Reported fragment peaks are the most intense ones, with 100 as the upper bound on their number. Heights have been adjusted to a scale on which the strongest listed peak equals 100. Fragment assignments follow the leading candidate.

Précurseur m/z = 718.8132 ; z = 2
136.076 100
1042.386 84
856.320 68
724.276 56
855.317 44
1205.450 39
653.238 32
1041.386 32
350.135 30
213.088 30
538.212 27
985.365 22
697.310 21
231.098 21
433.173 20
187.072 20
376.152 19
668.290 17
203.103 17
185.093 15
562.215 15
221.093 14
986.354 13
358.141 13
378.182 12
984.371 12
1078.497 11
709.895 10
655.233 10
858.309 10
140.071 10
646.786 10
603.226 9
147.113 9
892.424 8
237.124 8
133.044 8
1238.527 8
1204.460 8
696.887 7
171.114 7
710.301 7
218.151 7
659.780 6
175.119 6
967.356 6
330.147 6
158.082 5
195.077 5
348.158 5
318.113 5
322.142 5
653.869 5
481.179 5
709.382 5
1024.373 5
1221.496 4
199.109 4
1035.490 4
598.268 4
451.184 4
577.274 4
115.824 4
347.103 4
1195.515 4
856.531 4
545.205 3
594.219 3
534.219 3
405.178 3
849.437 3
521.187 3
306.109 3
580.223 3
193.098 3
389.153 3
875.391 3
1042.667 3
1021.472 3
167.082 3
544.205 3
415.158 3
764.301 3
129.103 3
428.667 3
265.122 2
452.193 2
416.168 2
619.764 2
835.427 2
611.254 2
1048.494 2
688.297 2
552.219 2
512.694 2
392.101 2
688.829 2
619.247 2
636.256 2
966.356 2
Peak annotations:
y1 +R: 175.12
y4 +TWD: 577.27
y7 +GSK[+43.0058]: 892.42
y8 +E: 1021.47
y9 +G: 1078.50
y10 +C[+57.0215]: 1238.53
y10^2+: 619.76
y11^2+ +P: 668.29
b2 +TP: 199.11
b5 +C[+57.0215]GE: 545.21
y7-NH3: 875.39
y10-NH3: 1221.50
y10-NH3^2+: 611.25
y11-NH3^2+: 659.78
a2: 171.11
prec-NH3^2+: 710.30
immonium C(cam): 133.04
Proposed sequence: TPC[+57.0215]GEGSK[+43.0058]TWDR (35%); else other (65%)
Observed mass: 1435.612 Da

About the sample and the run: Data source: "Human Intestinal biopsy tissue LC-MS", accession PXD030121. Sample origin: Homo sapiens. Experimental condition: material: colon biopsy tissue; clinical group: severe ulcerative colitis; treatment: none (no infliximab history). Protease: trypsin. These are HCD spectra acquired on Orbitrap Exploris 480.